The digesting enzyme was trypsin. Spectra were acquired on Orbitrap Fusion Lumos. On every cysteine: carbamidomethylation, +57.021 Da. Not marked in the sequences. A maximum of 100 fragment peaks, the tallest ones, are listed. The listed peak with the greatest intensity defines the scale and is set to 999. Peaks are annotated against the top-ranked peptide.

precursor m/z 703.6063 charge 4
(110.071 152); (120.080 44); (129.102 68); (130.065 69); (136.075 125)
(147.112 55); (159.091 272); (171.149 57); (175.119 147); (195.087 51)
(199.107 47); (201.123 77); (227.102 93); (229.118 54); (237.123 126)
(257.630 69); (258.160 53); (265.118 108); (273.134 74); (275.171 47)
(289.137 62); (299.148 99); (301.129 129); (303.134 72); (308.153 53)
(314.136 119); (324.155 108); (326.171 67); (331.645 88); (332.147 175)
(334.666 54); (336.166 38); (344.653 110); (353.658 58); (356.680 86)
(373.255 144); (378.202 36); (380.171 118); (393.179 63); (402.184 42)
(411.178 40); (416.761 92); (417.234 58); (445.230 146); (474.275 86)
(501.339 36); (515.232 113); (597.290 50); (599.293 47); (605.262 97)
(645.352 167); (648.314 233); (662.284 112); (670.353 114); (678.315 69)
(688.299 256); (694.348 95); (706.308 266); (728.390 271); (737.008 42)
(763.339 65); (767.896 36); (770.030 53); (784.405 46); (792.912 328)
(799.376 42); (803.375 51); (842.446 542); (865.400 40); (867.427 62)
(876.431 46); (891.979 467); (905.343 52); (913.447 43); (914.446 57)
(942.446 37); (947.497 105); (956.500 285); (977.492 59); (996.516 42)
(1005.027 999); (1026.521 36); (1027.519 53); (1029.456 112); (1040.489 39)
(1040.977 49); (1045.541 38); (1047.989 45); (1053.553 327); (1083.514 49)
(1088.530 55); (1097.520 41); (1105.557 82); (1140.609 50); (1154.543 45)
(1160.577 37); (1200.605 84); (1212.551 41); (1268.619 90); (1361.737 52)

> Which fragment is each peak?
110.071 immonium H
175.119 y1
195.087 b2
199.107 internal-TP
201.123 internal-EV-28
227.102 internal-PE
229.118 internal-EV
303.134 b5^2
314.136 b3-18
324.155 internal-PPE
326.171 internal-PEV
332.147 b3
344.653 b6-18^2
353.658 b6^2
373.255 y3
393.179 b7-18^2
402.184 b7^2
411.178 internal-HIC
417.234 a4
445.230 b4
515.232 b9^2
605.262 b5
648.314 y5
670.353 y17^3
678.315 a6
688.299 b6-18
706.308 b6
728.390 y12^2
763.339 y6
784.405 y13-17^2
792.912 y13^2
842.446 y14^2
876.431 y7
891.979 y15^2
947.497 y16-18^2
956.500 y16^2
996.516 y17-17^2
1005.027 y17^2
1029.456 b9
1053.553 y18^2
1200.605 y10

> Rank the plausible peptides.
HGHICTPPEVVEVRPQVLDCDVVR
Match confidence: 0.99
Another precursor seems to contribute: HYQTMEDLLGAK (2+, m/z 703.34): y1 147.112, y3 275.171, b2 301.129, y5 501.339, b7 905.343, y9 977.492, y10 1105.557, y11 1268.619